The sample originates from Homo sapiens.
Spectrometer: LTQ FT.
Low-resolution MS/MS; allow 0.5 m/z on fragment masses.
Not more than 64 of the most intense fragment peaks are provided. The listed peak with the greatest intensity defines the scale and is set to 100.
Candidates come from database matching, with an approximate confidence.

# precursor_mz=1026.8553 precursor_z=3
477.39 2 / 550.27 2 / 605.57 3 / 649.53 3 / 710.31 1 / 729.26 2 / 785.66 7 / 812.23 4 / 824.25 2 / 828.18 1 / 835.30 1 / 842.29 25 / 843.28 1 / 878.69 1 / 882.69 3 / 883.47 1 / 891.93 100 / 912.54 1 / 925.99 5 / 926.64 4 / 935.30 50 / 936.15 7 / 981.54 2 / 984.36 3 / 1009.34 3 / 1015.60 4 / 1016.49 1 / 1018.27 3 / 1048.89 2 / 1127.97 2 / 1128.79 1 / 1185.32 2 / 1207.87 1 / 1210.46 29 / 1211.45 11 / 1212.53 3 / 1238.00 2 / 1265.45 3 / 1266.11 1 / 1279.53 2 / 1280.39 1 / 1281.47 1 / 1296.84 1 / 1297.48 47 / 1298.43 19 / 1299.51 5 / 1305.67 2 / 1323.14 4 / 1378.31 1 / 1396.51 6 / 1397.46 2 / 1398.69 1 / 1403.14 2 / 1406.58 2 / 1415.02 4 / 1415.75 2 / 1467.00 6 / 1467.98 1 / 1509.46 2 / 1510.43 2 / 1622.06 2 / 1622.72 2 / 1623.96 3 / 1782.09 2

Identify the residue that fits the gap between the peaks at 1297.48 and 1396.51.
The observed gap, 99.03, agrees with the residue mass of valine (V), 99.07.

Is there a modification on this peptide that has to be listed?
Yes, it is modified: carbamidomethylation on C21, carbamidomethylation on C23 and carbamidomethylation on C25.

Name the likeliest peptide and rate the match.
HIIIKPVGLGDALELLVSPEC[Carbamidomethyl]NC[Carbamidomethyl]DC[Carbamidomethyl]QK - 0.99

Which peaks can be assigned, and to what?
{"b17++": 891.93, "b18++": 935.30, "y10+": 1297.48, "y9+": 1210.46, "b16++": 842.29, "y10+ 13C": 1298.43, "y9+ 13C": 1211.45, "b15++": 785.66, "y11+": 1396.51, "b26++": 1467.00, "b18-H2O++": 925.99, "y25++": 1415.02, "y13++": 812.23, "b23++": 1265.45, "y10++": 649.53, "b17-H2O++": 882.69, "y7+": 984.36, "b5+": 605.57, "b17+": 1782.09, "y11+ 13C": 1397.46, "y10-H2O+": 1279.53, "y13+": 1622.72, "y10-H2O+ 13C": 1280.39}

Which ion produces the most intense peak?
Ion: b17++. m/z: 891.93. Corresponds to the first 17 residues (HIIIKPVGLGDALELLV), charge 2+.

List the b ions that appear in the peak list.
b5, b15, b16, b17, b18, b23 and b26.